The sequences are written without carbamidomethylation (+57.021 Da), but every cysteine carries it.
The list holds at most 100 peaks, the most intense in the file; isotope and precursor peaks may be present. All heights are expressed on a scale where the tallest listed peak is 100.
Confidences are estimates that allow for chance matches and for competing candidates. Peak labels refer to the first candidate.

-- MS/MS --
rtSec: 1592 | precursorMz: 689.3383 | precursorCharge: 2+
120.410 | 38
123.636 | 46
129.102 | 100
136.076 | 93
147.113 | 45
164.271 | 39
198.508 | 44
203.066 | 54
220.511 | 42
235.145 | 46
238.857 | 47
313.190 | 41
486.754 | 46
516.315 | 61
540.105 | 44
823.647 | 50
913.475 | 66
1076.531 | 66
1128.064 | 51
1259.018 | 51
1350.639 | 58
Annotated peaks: 147.113: y(1), 516.315: y(5), 913.475: y(8), 1076.531: y(9), 203.066: b(2), 129.102: y(1)-H2O, 136.076: imm. Y
Possible identities:
1. SDVYYFSPSGKK | highly likely, 90%
Mods: none; Error: +0.6 ppm; Cleavages seen: 5 of 11; Observed mass: 1376.662 Da

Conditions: The sample was sourced from Mus musculus. Conditions of this sample: fraction: SAX fraction pH 3. Protease used: trypsin. Precursors were fragmented using HCD.